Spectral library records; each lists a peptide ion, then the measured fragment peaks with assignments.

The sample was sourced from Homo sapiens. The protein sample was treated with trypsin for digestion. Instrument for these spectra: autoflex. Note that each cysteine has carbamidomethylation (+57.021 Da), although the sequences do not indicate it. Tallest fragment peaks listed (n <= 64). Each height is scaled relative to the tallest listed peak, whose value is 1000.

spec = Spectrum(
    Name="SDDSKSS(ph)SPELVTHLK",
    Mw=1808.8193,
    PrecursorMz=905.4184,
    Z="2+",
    productMz=[278.148, 313.151, 377.217, 381.212, 397.252, 405.124, 411.128, 446.239, 464.248, 498.301, 515.207, 533.218, 549.302, 556.272, 597.369, 602.237, 606.320, 620.249, 631.302, 654.329, 671.261, 675.344, 676.306, 689.271, 693.354, 697.883, 702.857, 704.298, 710.454, 744.374, 746.875, 758.294, 773.316, 775.817, 776.312, 791.332, 799.402, 804.388, 827.405, 832.371, 832.855, 838.412, 841.412, 841.865, 847.419, 856.419, 858.920, 861.447, 865.428, 874.278, 896.410, 907.877, 927.448, 936.548, 1023.579, 1024.502, 1092.603, 1111.534, 1144.594, 1179.637, 1190.581, 1210.601, 1307.658, 1404.706],
    rel_int=[39, 36, 39, 36, 76, 69, 74, 43, 58, 178, 45, 81, 29, 29, 80, 36, 85, 83, 204, 41, 39, 54, 74, 64, 199, 39, 1000, 98, 45, 512, 89, 36, 34, 49, 107, 39, 29, 62, 29, 60, 38, 72, 38, 27, 272, 519, 226, 36, 41, 33, 122, 51, 31, 101, 65, 385, 36, 274, 43, 61, 29, 48, 98, 79],
    ann=["", "", "", "", "y3", "b4", "", "", "", "y4", "b5-H2O", "b5", "", "", "y5", "b6-H2O", "", "b6", "", "", "", "", "", "b7-H3PO4", "", "y13-H3PO4^2", "", "", "y6", "", "y13^2", "", "", "b14^2", "b8-H3PO4", "", "", "y14^2", "", "b15^2", "", "", "", "", "", "parent-H3PO4^2", "", "", "", "b8", "parent-H2O^2", "", "", "y8", "y9", "", "y10-H3PO4", "", "", "y11-H3PO4", "y10", "", "", ""]
)
P(correct): 95%

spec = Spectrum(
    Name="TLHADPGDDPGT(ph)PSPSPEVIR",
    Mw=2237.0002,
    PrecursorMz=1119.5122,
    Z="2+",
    productMz=[225.099, 284.199, 316.109, 324.129, 344.117, 348.152, 352.197, 367.120, 369.169, 396.235, 423.236, 482.228, 490.221, 508.254, 538.261, 540.259, 574.181, 613.368, 636.318, 661.249, 674.319, 706.195, 708.253, 719.717, 790.350, 797.438, 797.458, 807.359, 817.330, 825.359, 843.328, 850.881, 862.306, 892.921, 911.329, 922.387, 926.389, 926.949, 955.448, 963.447, 964.415, 981.533, 1012.441, 1013.466, 1025.929, 1049.004, 1062.015, 1069.994, 1070.519, 1071.017, 1079.522, 1081.025, 1101.998, 1110.433, 1110.488, 1111.005, 1116.840, 1159.494, 1219.652, 1316.620, 1343.589, 1572.746, 1602.794, 1701.765],
    rel_int=[38, 49, 37, 149, 35, 41, 212, 42, 35, 39, 151, 47, 40, 42, 908, 45, 35, 68, 48, 36, 39, 38, 94, 43, 40, 41, 208, 240, 36, 59, 38, 39, 55, 36, 36, 549, 40, 61, 49, 59, 38, 546, 51, 64, 45, 36, 58, 55, 552, 1000, 67, 67, 47, 52, 81, 122, 48, 164, 42, 209, 36, 37, 40, 36],
    ann=["", "", "", "int. HAD", "", "", "b3", "", "", "", "b4", "", "", "", "b5", "", "", "y5", "", "", "b7-H2O", "", "", "", "", "", "y7", "b8", "", "", "", "y16^2", "", "", "", "b9", "b18^2", "", "", "y19-H3PO4^2", "", "y9", "y19^2", "", "", "", "", "", "parent-H3PO4^2", "parent-H3PO4^2 13C", "", "", "", "", "parent-H2O^2", "parent-NH3^2", "", "b12-H3PO4", "", "y12", "b14-H3PO4", "", "y16-H3PO4", ""]
)
P(correct): 99%

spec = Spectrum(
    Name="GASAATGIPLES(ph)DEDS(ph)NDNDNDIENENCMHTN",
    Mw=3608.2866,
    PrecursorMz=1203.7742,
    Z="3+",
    productMz=[340.157, 358.169, 366.138, 371.171, 426.235, 459.221, 498.226, 503.205, 516.240, 528.277, 540.270, 540.281, 558.284, 574.707, 593.303, 601.328, 611.312, 629.322, 657.239, 662.235, 688.757, 708.355, 727.378, 746.286, 746.778, 776.272, 803.797, 839.460, 840.450, 888.299, 905.329, 917.823, 968.498, 1019.361, 1067.763, 1116.360, 1125.914, 1138.502, 1148.405, 1151.379, 1159.420, 1166.112, 1166.428, 1170.166, 1171.107, 1172.807, 1192.734, 1198.092, 1205.791, 1206.398, 1261.481, 1321.885, 1343.619, 1379.562, 1386.427, 1434.022, 1442.001, 1442.519, 1443.002, 1482.470, 1490.988, 1492.541, 1577.050, 1628.581],
    rel_int=[27, 56, 52, 33, 21, 49, 54, 22, 172, 21, 30, 22, 43, 25, 27, 232, 429, 1000, 44, 51, 38, 28, 25, 25, 38, 147, 31, 90, 21, 22, 43, 24, 41, 162, 21, 22, 46, 24, 134, 23, 25, 51, 24, 45, 62, 35, 37, 42, 45, 28, 25, 47, 29, 21, 40, 29, 31, 86, 75, 38, 157, 25, 25, 24],
    ann=["b5-H2O", "b5", "", "y3", "", "b6", "b7-H2O", "", "b7", "", "", "", "", "y9^2", "", "a8", "b8-H2O", "b8", "", "y5", "y11^2", "b9-H2O", "", "", "", "y6", "", "b10", "", "y7-NH3", "y7", "y15^2", "b11", "y8", "", "", "", "", "y9", "", "", "", "", "", "parent-H3PO4^3", "", "", "parent-NH3^3", "", "", "y10", "", "", "b14", "", "", "y24-H3PO4^2", "", "", "y24-NH3^2", "y24^2", "", "", ""]
)
P(correct): 99%